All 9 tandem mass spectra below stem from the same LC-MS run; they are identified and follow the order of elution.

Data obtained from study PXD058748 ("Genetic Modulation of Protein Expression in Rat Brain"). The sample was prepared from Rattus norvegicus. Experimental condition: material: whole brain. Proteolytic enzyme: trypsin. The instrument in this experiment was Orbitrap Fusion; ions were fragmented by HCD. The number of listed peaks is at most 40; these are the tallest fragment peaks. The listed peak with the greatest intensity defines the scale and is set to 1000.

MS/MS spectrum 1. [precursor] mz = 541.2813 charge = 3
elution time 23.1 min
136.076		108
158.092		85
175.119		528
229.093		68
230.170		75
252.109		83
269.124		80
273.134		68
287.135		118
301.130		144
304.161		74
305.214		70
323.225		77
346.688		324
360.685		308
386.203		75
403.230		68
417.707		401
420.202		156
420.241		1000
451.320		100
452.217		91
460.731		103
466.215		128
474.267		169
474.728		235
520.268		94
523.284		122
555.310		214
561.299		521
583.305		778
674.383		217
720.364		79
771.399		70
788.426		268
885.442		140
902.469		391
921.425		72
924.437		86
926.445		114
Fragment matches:
175.12 → y1 +R
304.16 → y2 +E
403.23 → y3 +V
474.27 → y4 +A
561.30 → y5 +S
674.38 → y6 +L
788.43 → y7 +N
902.47 → y8 +N
520.27 → y9^2 +H
420.24 → b1 +(tmtpro)-D
583.31 → b2 +Y
720.36 → b3 +H
360.69 → b3^2
417.71 → b4^2 +N
474.73 → b5^2 +N
158.09 → y1-NH3
287.14 → y2-NH3
386.20 → y3-NH3
771.40 → y7-NH3
885.44 → y8-NH3
466.22 → b5-NH3^2
555.31 → a2
229.09 → internal-NN
252.11 → internal-HN
273.13 → internal-YH-CO
301.13 → internal-YH
136.08 → imm. Y
305.21 → tag ion
Match: (tmtpro)-DYHNNLSAVER
Reliability: secure, 99%
Runners-up: n/a
Calculated monoisotopic mass: 1620.8181 Da; Explained intensity: 82%; Order taken from the database: none

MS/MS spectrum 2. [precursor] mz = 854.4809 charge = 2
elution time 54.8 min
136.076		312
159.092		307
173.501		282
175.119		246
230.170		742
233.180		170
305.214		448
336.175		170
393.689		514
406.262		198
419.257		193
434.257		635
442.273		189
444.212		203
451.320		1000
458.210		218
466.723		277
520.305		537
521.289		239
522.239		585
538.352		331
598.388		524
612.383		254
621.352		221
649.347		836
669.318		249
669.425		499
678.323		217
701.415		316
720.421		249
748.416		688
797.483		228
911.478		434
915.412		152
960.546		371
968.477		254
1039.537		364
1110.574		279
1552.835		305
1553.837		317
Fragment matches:
451.32 → y1 +K(tmtpro)
598.39 → y2 +F
669.43 → y3 +A
797.48 → y4 +Q
960.55 → y5 +Y
434.26 → b1 +(tmtpro)-E
521.29 → b2 +S
649.35 → b3 +Q
748.42 → b4 +V
911.48 → b5 +Y
1039.54 → b6 +Q
1110.57 → b7 +A
406.26 → a1
621.35 → a3
720.42 → a4
136.08 → imm. Y
305.21 → tag ion
Match: (tmtpro)-ESQVYQAFK(tmtpro)
Reliability: secure, 99%
Runners-up: n/a
Calculated monoisotopic mass: 1706.9489 Da; Explained intensity: 52%; Order taken from the database: none

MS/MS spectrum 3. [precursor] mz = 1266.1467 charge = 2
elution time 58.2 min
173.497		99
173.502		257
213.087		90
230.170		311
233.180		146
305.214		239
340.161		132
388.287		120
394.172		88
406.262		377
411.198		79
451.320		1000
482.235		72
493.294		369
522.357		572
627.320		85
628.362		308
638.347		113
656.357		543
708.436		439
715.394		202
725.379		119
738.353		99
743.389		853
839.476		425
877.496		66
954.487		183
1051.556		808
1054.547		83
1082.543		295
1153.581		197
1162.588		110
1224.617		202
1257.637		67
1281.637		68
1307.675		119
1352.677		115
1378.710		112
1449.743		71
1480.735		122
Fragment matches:
451.32 → y1 +K(tmtpro)
522.36 → y2 +A
708.44 → y3 +W
839.48 → y4 +M
1051.56 → y6 +PD
1307.68 → y9 +GAQ
1378.71 → y10 +A
1449.74 → y11 +A
725.38 → y11^2
406.26 → b1 +(tmtpro)-T
493.29 → b2 +S
656.36 → b3 +Y
743.39 → b4 +S
954.49 → b7 +PGG
1082.54 → b8 +Q
1153.58 → b9 +A
1224.62 → b10 +A
1281.64 → b11 +G
1352.68 → b12 +A
1480.74 → b13 +Q
1162.59 → y7-NH3
638.35 → b3-H2O
628.36 → a3
715.39 → a4
1054.55 → a8
1257.64 → p-NH3^2
213.09 → internal-PD
340.16 → internal-PGGQ
411.20 → internal-PGGQA
482.24 → internal-PGGQAA
305.21 → tag ion
Match: (tmtpro)-TSYSPGGQAAGAQPDMWAK(tmtpro)
Reliability: secure, 99%
Runners-up: n/a
Calculated monoisotopic mass: 2530.2772 Da; Explained intensity: 87%; Order taken from the database: P5-G7, P14-D15

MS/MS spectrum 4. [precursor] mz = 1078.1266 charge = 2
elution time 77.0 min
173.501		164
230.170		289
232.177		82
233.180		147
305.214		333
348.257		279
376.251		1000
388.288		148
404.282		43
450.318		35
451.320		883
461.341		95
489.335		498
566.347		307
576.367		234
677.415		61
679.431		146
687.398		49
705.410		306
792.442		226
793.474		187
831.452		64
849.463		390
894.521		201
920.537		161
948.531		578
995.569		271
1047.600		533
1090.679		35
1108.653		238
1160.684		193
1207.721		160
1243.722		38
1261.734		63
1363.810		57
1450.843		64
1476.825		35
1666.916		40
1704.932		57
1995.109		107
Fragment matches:
451.32 → y1 +K(tmtpro)
566.35 → y2 +D
679.43 → y3 +L
793.47 → y4 +N
894.52 → y5 +T
995.57 → y6 +T
1108.65 → y7 +L
1207.72 → y8 +V
1363.81 → y10 +GV
1450.84 → y11 +S
1666.92 → y13 +SE
376.25 → b1 +(tmtpro)-A
489.34 → b2 +I
576.37 → b3 +S
705.41 → b4 +E
792.44 → b5 +S
849.46 → b6 +G
948.53 → b7 +V
1047.60 → b8 +V
1160.68 → b9 +L
1261.73 → b10 +T
1476.83 → b12 +TN
1704.93 → b14 +LD
687.40 → b4-H2O
831.45 → b6-H2O
1243.72 → b10-H2O
348.26 → a1
461.34 → a2
677.42 → a4
920.54 → a7
305.21 → tag ion
Match: (tmtpro)-AISESGVVLTTNLDK(tmtpro)
Reliability: secure, 99%
Runners-up: n/a
Calculated monoisotopic mass: 2154.2393 Da; Explained intensity: 88%; Order taken from the database: none

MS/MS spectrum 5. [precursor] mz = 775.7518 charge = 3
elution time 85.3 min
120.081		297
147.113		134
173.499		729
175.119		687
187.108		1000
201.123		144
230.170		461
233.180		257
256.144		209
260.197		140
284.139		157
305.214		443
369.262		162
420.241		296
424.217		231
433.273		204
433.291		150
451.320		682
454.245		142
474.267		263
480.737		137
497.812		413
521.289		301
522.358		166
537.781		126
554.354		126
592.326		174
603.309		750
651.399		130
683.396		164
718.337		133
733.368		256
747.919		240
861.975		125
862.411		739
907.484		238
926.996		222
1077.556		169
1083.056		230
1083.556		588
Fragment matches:
175.12 → y1 +R
474.27 → y4 +AVE
603.31 → y5 +E
718.34 → y6 +D
480.74 → y8^2 +EL
369.26 → b1^2 +(tmtpro)-K(tmtpro)
433.29 → b2^2 +Q
497.81 → b3^2 +E
554.35 → b4^2 +L
683.40 → b6^2 +EE
747.92 → b7^2 +E
861.98 → b9^2 +LD
305.21 → tag ion
Match: (tmtpro)-K(tmtpro)QELEEELDEAVER
Reliability: secure, 99%
Runners-up: n/a
Calculated monoisotopic mass: 2324.2357 Da; Explained intensity: 31%; Order taken from the database: A11-E13

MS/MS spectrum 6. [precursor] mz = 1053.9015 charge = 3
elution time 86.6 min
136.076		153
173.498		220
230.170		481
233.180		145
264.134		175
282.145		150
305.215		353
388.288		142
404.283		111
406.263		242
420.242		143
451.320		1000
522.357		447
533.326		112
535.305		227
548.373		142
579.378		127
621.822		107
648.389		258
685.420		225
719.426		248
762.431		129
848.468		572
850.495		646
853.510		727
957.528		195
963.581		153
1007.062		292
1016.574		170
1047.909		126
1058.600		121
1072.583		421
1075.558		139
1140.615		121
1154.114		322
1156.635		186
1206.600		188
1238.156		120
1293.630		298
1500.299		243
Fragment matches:
451.32 → y1 +K(tmtpro)
579.38 → y2 +Q
850.50 → y5 +PSS
963.58 → y6 +L
420.24 → b1 +(tmtpro)-D
533.33 → b2 +L
762.43 → b4 +TQ
1075.56 → b7 +SPE
1206.60 → b8 +M
1293.63 → b9 +S
136.08 → imm. Y
305.22 → tag ion
Match: (tmtpro)-DLTQSPEMSPTTIQVTYLPSSQK(tmtpro)
Reliability: probable, 90%
Runners-up: n/a
Calculated monoisotopic mass: 3158.6666 Da; Explained intensity: 33%; Order taken from the database: T3-Q4, S5-E7, P10-Y17, P19-S21
Probable co-eluting peptide: (tmtpro)-TELAEPIAIRPTSETVMYPAYAK(tmtpro) (3+), giving y2 522.36, b2 535.31, b3 648.39, y3 685.42, b4 719.43, b5 848.47, y5 853.51, y6 1016.57, b7 1058.60

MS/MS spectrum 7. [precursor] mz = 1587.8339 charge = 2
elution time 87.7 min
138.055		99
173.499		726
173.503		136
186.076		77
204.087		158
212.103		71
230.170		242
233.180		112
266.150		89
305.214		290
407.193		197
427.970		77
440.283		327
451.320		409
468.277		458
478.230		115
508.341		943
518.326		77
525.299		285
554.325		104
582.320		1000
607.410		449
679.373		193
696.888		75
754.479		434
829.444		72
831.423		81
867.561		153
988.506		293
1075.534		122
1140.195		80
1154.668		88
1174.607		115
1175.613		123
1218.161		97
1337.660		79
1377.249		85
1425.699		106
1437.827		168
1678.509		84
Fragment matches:
451.32 → y1 +K(tmtpro)
508.34 → y2 +G
607.41 → y3 +V
754.48 → y4 +F
867.56 → y5 +I
1154.67 → y8 +GTE
1437.83 → y11 +PSV
468.28 → b1 +(tmtpro)-Y
525.30 → b2 +G
582.32 → b3 +G
679.37 → b4 +P
988.51 → b7 +PPD
1075.53 → b8 +S
1174.61 → b9 +V
1337.66 → b10 +Y
440.28 → a1
554.33 → a3
212.10 → internal-GGP
407.19 → internal-PPPD
305.21 → tag ion
1175.61 → b9 M+1
Match: (tmtpro)-YGGPPPDSVYSGQQPSVGTEIFVGK(tmtpro)
Reliability: secure, 99%
Runners-up: n/a
Calculated monoisotopic mass: 3173.6530 Da; Explained intensity: 71%; Order taken from the database: P5-D7, S11-Q14, P15-V17, G18-E20

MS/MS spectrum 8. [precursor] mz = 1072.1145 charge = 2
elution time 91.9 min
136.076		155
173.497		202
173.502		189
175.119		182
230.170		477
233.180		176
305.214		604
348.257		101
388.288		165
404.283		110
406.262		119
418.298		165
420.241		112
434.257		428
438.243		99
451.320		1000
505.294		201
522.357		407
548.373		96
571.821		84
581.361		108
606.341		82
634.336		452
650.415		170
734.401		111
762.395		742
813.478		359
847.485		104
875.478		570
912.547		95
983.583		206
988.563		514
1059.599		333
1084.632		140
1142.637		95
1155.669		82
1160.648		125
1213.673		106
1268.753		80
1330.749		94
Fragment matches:
451.32 → y1 +K(tmtpro)
522.36 → y2 +A
650.42 → y3 +Q
813.48 → y4 +Y
912.55 → y5 +V
983.58 → y6 +A
1084.63 → y7 +T
1155.67 → y8 +A
1268.75 → y9 +L
434.26 → b1 +(tmtpro)-E
505.29 → b2 +A
634.34 → b3 +E
762.40 → b4 +Q
875.48 → b5 +I
988.56 → b6 +L
1059.60 → b7 +A
1160.65 → b8 +T
1330.75 → b10 +AV
1142.64 → b8-H2O
1213.67 → b9-H2O
406.26 → a1
606.34 → a3
734.40 → a4
847.49 → a5
136.08 → imm. Y
305.21 → tag ion
Match: (tmtpro)-EAEQILATAVYQAK(tmtpro)
Reliability: secure, 99%
Runners-up: n/a
Calculated monoisotopic mass: 2142.2182 Da; Explained intensity: 76%; Order taken from the database: none

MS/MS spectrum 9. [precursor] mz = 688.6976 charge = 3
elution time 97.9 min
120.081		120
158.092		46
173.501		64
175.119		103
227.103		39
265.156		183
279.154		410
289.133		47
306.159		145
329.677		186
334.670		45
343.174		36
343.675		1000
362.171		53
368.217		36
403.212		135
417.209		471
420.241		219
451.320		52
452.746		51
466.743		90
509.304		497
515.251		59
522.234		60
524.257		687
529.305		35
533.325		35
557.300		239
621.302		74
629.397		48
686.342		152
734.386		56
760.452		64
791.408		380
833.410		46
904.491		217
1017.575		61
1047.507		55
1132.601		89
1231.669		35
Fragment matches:
175.12 → y1 +R
306.16 → y2 +M
522.23 → y4 +SE
621.30 → y5 +V
734.39 → y6 +L
791.41 → y7 +G
904.49 → y8 +L
452.75 → y8^2
1017.58 → y9 +I
1132.60 → y10 +D
1231.67 → y11 +V
420.24 → b1 +(tmtpro)-D
557.30 → b2 +H
279.15 → b2^2
686.34 → b3 +E
343.68 → b3^2
833.41 → b4 +F
417.21 → b4^2
466.74 → b5^2 +V
1047.51 → b6 +D
524.26 → b6^2
158.09 → y1-NH3
289.13 → y2-NH3
334.67 → b3-H2O^2
515.25 → b6-H2O^2
529.31 → a2
362.17 → internal-FVD
120.08 → imm. F
Match: (tmtpro)-DHEFVDILGLVSEMR
Reliability: secure, 99%
Runners-up: n/a
Calculated monoisotopic mass: 2063.0682 Da; Explained intensity: 79%; Order taken from the database: S12-E13